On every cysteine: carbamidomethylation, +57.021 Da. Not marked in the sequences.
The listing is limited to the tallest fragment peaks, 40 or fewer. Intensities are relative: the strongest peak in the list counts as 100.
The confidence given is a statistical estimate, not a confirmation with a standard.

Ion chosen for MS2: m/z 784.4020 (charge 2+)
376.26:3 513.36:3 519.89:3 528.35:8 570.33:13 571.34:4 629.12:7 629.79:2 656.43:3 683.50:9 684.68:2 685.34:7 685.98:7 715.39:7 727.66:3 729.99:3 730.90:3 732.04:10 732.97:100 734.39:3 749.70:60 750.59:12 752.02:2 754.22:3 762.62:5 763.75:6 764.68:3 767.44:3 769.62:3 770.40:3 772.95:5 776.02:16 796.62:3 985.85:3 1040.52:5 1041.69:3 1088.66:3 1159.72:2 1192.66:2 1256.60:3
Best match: VVIGENCIIGHNSR
Probability correct: 0.99
Calculated mass: 1566.7937 Da; Mass error: -2.7 ppm; Share of listed intensity explained: 12%; Bonds covered: 6 of 13; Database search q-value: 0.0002; Protein's organism: Eubacterium limosum; Observed mass: 1566.789 Da; Order not shown by the fragments: V1-I3, G4-C7, N12-R14
What each peak is:
376.26 3 y3+
513.36 3 y4+
519.89 3 ?
528.35 8 ?
570.33 13 y5+
571.34 4 y5+ M+1
629.12 7 ?
629.79 2 ?
656.43 3 ?
683.50 9 y6+
684.68 2 y6+ M+1
685.34 7 ?
685.98 7 ?
715.39 7 ?
727.66 3 ?
729.99 3 ?
730.90 3 ?
732.04 10 ?
732.97 100 ?
734.39 3 ?
749.70 60 ?
750.59 12 ?
752.02 2 ?
754.22 3 ?
762.62 5 ?
763.75 6 ?
764.68 3 ?
767.44 3 ?
769.62 3 ?
770.40 3 ?
772.95 5 ?
776.02 16 ?
796.62 3 y7+
985.85 3 ?
1040.52 5 ?
1041.69 3 ?
1088.66 3 ?
1159.72 2 ?
1192.66 2 b11+
1256.60 3 y11+

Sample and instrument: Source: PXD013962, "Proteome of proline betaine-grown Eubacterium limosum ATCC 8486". Sample organism: Eubacterium limosum. Sample conditions: strain: ATCC 8486; material: cells; medium: defined medium with 50 mM proline betaine; treatment: growth substrate proline betaine. Peptides were produced with trypsin as the protease. The experiment used Orbitrap Fusion as its mass spectrometer. Low-resolution MS/MS; allow 0.5 m/z on fragment masses.